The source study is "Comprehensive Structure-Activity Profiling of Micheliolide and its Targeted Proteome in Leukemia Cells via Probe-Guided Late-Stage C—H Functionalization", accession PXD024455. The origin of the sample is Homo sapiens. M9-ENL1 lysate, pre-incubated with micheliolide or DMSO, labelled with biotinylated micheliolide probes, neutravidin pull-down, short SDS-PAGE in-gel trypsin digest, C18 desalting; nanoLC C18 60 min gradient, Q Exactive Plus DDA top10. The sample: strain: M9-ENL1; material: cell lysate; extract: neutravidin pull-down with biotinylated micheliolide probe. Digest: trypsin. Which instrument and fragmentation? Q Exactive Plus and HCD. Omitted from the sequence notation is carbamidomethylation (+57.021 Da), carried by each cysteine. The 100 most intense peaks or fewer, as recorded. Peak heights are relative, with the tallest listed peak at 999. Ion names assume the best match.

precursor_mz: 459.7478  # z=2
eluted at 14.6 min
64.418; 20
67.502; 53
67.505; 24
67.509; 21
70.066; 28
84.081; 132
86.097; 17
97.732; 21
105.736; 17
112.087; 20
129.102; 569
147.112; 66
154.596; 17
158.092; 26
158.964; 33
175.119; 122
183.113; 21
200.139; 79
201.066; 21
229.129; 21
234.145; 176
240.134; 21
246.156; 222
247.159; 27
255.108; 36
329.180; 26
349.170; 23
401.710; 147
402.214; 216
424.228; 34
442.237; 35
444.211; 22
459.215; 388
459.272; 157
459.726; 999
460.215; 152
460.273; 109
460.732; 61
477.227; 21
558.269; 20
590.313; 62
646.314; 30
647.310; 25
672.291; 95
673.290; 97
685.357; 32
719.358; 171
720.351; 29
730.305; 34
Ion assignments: 84.081 (K-NH3 immonium), 86.097 (L/I immonium), 129.102 (y1-H2O), 147.112 (y1), 183.113 (b2-NH3), 200.139 (b2), 234.145 (y2), 329.180 (b3), 349.170 (y3), 424.228 (y7++), 459.215 (y4-H2O), 460.215 (y4-H2O 13C), 477.227 (y4), 590.313 (y5), 685.357 (b6), 719.358 (y6)
Likeliest peptide: AKELQDSK
Estimated confidence: 0.99
PTMs: none | Molecular formula: C38H67N11O15 | Error: -0.8 ppm | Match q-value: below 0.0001 | From protein: TBC1 domain family member 13 (TBC1D13, Q9NVG8) | Position in protein: 393-400 | Species: Homo sapiens | Measured neutral mass: 917.481 Da | Stretches of unproven order: none